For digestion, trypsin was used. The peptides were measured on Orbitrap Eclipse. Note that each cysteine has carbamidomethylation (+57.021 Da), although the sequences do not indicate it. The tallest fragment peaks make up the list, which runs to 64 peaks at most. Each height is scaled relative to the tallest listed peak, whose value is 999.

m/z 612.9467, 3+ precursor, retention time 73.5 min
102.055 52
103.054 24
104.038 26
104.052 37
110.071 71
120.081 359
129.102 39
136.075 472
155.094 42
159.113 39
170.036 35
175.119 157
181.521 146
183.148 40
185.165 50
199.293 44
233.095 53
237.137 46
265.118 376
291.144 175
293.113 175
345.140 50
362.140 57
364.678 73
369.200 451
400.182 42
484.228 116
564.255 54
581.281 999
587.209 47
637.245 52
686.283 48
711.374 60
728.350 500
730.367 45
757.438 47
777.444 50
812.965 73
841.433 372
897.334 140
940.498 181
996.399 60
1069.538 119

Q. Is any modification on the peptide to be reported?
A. No, none to report.

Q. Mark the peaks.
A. {"y5": 581.281, "y6": 728.350, "imm(Y)": 136.075, "y3": 369.200, "a2": 265.118, "y7": 841.433, "imm(F)": 120.081, "y8": 940.498, "b2": 293.113, "y5²⁺": 291.144, "y1": 175.119, "b8": 897.334, "y9": 1069.538, "y4": 484.228, "y6²⁺": 364.678, "imm(H)": 110.071, "b9": 996.399, "TME internal": 362.140, "y5-NH3": 564.255, "TM internal": 233.095, "b6": 637.245, "imm(E)": 102.055, "AGDT internal": 345.140, "imm(M)": 104.052}

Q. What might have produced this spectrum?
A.
1. YEAGDTMEVLFPDGHR, probability 0.99

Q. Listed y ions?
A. y1, y3, y4, y5, y6, y7, y8 and y9.